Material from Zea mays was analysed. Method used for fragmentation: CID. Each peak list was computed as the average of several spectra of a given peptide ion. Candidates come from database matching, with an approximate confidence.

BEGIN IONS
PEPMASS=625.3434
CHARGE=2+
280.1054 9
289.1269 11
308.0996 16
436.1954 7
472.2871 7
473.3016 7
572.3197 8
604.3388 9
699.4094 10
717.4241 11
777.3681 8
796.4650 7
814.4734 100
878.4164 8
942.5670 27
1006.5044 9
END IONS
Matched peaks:
* 280.1054 = a2
* 289.1269 = internal-C[+57.0215]K
* 308.0996 = b2
* 436.1954 = b3
* 473.3016 = y4
* 604.3388 = y5
* 699.4094 = y6-H2O
* 717.4241 = y6
* 777.3681 = b6
* 796.4650 = y7-H2O
* 814.4734 = y7
* 878.4164 = b7
* 942.5670 = y8
* 1006.5044 = b8
First choice: FC[+57.0215]KPIMTKPK
Estimated confidence: very strong
Formula: C57H96N14O13S2
Monoisotopic mass: 1248.6723 Da
Bond coverage: 7 of 9
Residues whose order the peaks leave open: F1-C2, P9-K10